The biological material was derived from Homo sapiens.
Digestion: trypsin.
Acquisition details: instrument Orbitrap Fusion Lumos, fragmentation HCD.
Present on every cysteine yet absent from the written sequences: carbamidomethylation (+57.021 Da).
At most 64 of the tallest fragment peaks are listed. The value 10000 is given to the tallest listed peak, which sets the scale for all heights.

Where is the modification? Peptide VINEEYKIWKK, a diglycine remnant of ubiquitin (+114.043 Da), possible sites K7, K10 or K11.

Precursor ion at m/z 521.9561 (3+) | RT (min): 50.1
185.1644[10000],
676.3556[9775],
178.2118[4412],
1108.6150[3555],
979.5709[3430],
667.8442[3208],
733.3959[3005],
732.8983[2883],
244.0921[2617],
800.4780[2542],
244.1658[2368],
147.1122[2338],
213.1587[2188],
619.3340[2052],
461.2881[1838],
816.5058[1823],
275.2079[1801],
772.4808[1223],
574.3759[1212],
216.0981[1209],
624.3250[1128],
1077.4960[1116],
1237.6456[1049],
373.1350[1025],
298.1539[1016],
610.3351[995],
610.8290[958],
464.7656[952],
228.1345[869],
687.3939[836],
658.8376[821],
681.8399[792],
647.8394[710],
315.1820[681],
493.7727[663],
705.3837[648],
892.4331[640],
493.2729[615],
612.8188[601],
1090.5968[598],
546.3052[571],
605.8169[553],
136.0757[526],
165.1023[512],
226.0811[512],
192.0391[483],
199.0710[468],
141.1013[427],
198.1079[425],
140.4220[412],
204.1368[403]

The ions y2 at 275.2079, y3 at 461.2881 and y4 at 574.3759 fit K7 and not K10. When tested against y1 at 147.1122, y2 at 275.2079 and y3 at 461.2881, the placement at K7 holds and the placement at K11 does not. The location is K7: VINEEYK[+114.0429]IWKK.

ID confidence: 99%
Labelled peaks: imm(Y) = 136.0757 | y1 = 147.1122 | a2 = 185.1644 | b2 = 213.1587 | internal-NE-28 = 216.0981 | internal-NE-18 = 226.0811 | internal-IN = 228.1345 | internal-NE = 244.0921 | y2 = 275.2079 | internal-WK = 315.1820 | internal-NEE = 373.1350 | y3 = 461.2881 | y7-17^2+ = 546.3052 | y4 = 574.3759 | y8-18^2+ = 610.3351 | y8-17^2+ = 610.8290 | y8^2+ = 619.3340 | y9-17^2+ = 667.8442 | y9^2+ = 676.3556 | y10^2+ = 732.8983 | y10^2+ 13C = 733.3959 | y5 = 816.5058 | y6 = 979.5709 | y7-18 = 1090.5968 | y7 = 1108.6150 | y8 = 1237.6456